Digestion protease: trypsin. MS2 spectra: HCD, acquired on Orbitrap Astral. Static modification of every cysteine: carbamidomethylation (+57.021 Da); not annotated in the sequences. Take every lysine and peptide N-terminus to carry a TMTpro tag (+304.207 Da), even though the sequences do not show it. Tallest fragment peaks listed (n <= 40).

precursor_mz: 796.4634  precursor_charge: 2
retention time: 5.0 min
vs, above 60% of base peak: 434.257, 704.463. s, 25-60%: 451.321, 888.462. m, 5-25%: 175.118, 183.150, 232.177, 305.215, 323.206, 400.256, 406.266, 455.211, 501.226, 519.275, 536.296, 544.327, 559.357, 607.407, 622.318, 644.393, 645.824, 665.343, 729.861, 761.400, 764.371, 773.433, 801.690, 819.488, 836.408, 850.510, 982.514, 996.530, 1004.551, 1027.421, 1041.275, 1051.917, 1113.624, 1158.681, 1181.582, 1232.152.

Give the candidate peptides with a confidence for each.
#1 EPLEDPGVK [almost certain]

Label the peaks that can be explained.
305.22 → tag ion
406.27 → a1
434.26 → b1
451.32 → y1
455.21 → PLED internal
607.41 → y3
644.39 → b3
704.46 → y4
773.43 → b4
819.49 → y5
888.46 → b5
1158.68 → y8

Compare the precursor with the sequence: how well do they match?
The error is +0.5 ppm, given a calculated m/z of 796.4630.

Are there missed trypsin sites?
Missed sites: 0.

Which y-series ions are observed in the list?
y1, y3, y4, y5 and y8.